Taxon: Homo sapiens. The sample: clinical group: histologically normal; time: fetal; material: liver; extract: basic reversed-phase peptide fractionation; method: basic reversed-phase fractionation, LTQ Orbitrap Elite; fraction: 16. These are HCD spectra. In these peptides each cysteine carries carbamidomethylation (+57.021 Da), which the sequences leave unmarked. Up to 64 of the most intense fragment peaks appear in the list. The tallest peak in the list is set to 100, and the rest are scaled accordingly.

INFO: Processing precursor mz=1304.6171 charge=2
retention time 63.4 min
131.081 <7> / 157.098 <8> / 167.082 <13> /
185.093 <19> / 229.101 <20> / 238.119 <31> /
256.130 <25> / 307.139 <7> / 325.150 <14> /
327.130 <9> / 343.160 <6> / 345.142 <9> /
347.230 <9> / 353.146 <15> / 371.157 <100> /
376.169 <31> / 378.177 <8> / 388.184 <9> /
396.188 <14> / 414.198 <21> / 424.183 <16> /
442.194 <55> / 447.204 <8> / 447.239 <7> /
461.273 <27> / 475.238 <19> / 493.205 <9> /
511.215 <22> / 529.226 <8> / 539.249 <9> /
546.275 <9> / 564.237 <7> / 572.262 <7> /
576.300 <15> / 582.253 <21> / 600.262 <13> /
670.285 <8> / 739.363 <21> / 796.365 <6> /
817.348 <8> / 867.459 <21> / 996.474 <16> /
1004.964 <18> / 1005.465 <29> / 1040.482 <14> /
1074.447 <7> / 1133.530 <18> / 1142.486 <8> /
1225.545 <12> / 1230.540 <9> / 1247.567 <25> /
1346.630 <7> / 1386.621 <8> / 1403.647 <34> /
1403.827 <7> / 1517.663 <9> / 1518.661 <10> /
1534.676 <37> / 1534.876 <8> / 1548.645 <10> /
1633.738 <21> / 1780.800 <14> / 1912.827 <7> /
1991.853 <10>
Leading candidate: SAPSADAPMFVMGVNHEKYDNSLK
Est. probability: 85%
Also possible: SPASADAPMFVMGVNHEKYDNSLK (5%)
Mods: none | Molecular formula: C113H174N30O37S2 | Precursor error: +3.8 ppm | Bonds covered: 10 of 23 | Observed mass: 2607.220 Da
Fragment matches (first sequence): y3 347.230, y4 461.273, y5 576.300, y6 739.363, y7 867.459, y20++ 1133.530, b3 256.130, b4 343.160, b5 414.198, b6 529.226, b7 600.262, y17-NH3++ 996.474, b3-H2O 238.119, b4-H2O 325.150, b5-H2O 396.188, b6-H2O 511.215, b7-H2O 582.253, a2 131.081, internal SADA 345.142, internal PSAD 371.157, internal PMF 376.169, internal PSADA 442.194, internal APMF 447.204, internal PMFV 475.238, internal PSADAP 539.249